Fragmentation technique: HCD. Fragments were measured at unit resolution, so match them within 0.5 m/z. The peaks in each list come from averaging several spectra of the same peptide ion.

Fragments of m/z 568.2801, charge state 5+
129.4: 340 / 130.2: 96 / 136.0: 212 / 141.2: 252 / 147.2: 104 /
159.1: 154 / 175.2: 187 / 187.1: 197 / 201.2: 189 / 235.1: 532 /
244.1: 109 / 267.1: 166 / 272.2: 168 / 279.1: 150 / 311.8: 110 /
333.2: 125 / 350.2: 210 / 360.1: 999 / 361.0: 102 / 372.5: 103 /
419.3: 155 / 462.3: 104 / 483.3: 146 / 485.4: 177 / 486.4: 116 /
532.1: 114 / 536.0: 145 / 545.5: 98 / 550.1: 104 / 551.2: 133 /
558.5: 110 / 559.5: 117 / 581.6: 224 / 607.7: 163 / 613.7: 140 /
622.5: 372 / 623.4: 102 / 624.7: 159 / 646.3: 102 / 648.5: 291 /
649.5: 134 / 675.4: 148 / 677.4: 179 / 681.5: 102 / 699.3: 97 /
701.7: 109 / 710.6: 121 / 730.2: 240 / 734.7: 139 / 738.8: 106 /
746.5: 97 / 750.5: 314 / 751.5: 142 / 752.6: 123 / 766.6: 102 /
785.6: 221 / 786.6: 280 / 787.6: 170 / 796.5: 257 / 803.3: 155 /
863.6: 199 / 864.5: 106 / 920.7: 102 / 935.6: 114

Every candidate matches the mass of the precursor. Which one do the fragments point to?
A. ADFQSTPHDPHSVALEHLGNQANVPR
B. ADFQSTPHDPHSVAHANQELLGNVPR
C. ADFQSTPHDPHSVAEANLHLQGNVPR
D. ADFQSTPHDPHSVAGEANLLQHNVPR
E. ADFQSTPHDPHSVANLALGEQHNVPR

It is D, ADFQSTPHDPHSVAGEANLLQHNVPR.

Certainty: secure
Labelled peaks: [(175.2, "y_1 +R"), (272.2, "y_2 +P"), (485.4, "y_4 +NV"), (622.5, "y_5 +H"), (750.5, "y_6 +Q"), (863.6, "y_7 +L"), (803.3, "y_15^2"), (187.1, "b_2 +AD"), (462.3, "b_4 +FQ"), (710.6, "b_13^2"), (581.6, "y_10^2 or y_16^3"), (623.4, "y_5+i"), (751.5, "y_6+i"), (864.5, "y_7+i")]